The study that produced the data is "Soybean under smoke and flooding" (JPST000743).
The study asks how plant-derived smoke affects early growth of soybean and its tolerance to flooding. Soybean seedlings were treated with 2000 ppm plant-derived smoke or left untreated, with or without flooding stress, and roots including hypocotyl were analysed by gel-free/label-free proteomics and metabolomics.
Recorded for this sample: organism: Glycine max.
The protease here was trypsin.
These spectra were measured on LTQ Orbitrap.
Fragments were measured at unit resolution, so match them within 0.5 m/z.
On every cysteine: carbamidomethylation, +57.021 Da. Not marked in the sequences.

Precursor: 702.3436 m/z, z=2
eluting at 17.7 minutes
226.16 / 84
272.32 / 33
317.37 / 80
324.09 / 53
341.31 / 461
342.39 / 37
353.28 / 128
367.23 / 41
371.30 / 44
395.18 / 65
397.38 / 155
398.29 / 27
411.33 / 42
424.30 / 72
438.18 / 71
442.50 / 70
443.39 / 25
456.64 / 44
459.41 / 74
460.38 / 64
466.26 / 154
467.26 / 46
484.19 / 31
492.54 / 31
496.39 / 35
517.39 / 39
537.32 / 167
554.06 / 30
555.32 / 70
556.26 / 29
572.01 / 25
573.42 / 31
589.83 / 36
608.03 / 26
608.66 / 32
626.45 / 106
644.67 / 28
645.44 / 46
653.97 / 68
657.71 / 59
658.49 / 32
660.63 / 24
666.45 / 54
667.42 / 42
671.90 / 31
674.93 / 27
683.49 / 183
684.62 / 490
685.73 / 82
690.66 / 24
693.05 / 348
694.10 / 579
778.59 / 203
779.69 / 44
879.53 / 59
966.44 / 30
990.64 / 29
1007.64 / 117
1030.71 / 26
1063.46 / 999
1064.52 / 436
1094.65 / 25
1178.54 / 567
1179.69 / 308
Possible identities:
* PQDPSTPNAVSYK, 0.99
PTMs: none; Molecular formula: C61H94N16O22; Share of listed intensity explained: 35%; Cleavages seen: 8 of 12; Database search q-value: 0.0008; Observed mass: 1402.673 Da; Stretches of unproven order: P4-S5, P7-A9, Y12-K13
Matched peaks:
397.38: y3
496.39: y4
778.59: y7
879.53: y8
1178.54: y11
653.97: y12^2+
226.16: b2
341.31: b3
626.45: b6
1007.64: b10
1094.65: b11
990.64: b10-17
693.05: p-18^2+
398.29: y3 iso1
779.69: y7 iso1
1179.69: y11 iso1